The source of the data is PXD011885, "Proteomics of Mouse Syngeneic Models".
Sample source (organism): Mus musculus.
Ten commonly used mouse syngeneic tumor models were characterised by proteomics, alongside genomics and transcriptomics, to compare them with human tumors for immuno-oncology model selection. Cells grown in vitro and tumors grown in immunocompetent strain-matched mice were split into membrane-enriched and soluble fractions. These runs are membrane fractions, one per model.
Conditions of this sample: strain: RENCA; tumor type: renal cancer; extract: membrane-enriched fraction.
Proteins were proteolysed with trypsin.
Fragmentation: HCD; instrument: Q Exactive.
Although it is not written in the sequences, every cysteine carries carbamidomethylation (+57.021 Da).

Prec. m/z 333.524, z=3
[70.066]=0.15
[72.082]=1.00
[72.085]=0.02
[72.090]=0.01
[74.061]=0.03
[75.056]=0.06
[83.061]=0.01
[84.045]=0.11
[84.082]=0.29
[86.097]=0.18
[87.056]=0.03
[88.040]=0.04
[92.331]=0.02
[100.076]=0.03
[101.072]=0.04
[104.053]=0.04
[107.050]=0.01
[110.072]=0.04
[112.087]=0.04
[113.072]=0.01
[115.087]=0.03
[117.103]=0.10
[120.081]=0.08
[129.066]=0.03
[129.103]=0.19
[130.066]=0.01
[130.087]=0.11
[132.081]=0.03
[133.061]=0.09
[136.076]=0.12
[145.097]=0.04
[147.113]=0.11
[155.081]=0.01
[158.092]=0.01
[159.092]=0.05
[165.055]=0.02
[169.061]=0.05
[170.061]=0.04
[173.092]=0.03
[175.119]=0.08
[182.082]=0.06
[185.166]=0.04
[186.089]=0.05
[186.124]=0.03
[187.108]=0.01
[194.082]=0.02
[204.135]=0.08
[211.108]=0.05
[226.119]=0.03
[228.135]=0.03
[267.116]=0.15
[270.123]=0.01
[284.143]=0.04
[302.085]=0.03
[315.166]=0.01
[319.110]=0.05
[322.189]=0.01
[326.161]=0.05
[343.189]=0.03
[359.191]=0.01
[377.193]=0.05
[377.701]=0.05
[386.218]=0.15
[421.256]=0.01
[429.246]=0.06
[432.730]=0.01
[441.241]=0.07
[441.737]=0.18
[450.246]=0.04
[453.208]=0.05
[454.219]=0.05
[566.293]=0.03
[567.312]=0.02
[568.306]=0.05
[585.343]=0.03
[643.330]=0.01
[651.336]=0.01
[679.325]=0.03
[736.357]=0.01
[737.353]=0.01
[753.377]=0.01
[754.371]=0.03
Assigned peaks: 147.113 y1 +K; 74.061 y1++; 204.135 y2 +G; 429.246 y4 +PQ; 585.343 y5 +R; 386.218 y6++ +W; 450.246 y7++ +Q; 228.135 b2 +VQ; 129.103 y1-H2O; 130.087 y1-NH3; 186.124 y2-H2O; 187.108 y2-NH3; 315.166 y3-NH3; 377.701 y6-NH3++; 441.737 y7-NH3++; 211.108 b2-NH3; 158.092 internal QG-CO; 186.089 internal QG; 226.119 internal PQ; 343.189 internal WR; 70.066 immonium P; 72.082 immonium V; 84.045 immonium Q-NH3; 84.082 immonium K-NH3; 101.072 immonium Q; 112.087 immonium R-NH3; 159.092 immonium W
Candidate peptides: {"VQWRPQGK": "confident"}
Modifications: none
Monoisotopic mass: 997.5457 Da
Backbone bonds with an ion: 6 of 7
Protein's organism: Mus musculus